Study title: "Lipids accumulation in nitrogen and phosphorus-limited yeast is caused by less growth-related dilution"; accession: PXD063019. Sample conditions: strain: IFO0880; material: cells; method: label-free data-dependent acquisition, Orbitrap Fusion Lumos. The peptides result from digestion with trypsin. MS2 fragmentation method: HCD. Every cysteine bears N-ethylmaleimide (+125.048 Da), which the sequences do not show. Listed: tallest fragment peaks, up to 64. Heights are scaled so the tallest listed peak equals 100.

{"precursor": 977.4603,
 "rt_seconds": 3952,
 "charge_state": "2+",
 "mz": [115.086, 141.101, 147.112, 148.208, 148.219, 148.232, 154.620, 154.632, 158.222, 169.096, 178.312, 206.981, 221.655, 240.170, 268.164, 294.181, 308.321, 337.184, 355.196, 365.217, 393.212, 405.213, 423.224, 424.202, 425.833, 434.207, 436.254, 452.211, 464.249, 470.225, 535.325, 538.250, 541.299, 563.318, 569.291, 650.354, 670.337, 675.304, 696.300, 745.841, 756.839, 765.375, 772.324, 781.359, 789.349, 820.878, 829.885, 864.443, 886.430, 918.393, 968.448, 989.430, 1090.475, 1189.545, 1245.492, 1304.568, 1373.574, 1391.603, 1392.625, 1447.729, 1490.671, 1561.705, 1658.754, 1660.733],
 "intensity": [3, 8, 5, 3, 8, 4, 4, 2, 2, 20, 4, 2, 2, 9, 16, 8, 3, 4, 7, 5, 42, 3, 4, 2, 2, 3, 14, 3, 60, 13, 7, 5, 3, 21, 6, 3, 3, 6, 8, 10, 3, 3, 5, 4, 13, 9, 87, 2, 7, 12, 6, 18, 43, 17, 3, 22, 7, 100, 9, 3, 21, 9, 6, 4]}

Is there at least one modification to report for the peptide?
The answer is yes: cyclisation to pyroglutamate on the N-terminus.

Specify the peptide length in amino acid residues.
Its length is 18 residues.

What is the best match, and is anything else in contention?
[Gln->pyro-Glu]-QALPAVSDVTAENHDEFK, probability 0.99

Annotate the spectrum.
[(147.112, "y1+"), (294.181, "y2+"), (423.224, "y3+"), (538.250, "y4+"), (675.304, "y5+"), (789.349, "y6+"), (918.393, "y7+"), (989.430, "y8+"), (1090.475, "y9+"), (1189.545, "y10+"), (1304.568, "y11+"), (1391.603, "y12+"), (696.300, "y12++"), (1490.671, "y13+"), (745.841, "y13++"), (1561.705, "y14+"), (781.359, "y14++"), (1658.754, "y15+"), (829.885, "y15++"), (886.430, "y16++"), (393.212, "b4+"), (464.249, "b5+"), (563.318, "b6+"), (650.354, "b7+"), (765.375, "b8+"), (864.443, "b9+"), (1660.733, "b16+"), (405.213, "y3-H2O+"), (772.324, "y6-NH3+"), (820.878, "y15-H2O++"), (268.164, "a3+"), (365.217, "a4+"), (436.254, "a5+"), (535.325, "a6+"), (968.448, "prec-H2O++"), (141.101, "internal PA-CO"), (169.096, "internal PA"), (355.196, "internal PAVS"), (470.225, "internal PAVSD"), (569.291, "internal PAVSDV")]

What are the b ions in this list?
b4, b5, b6, b7, b8, b9 and b16.

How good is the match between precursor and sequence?
The expected m/z is 977.4631, making the error -2.8 ppm.

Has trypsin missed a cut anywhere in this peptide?
No missed sites.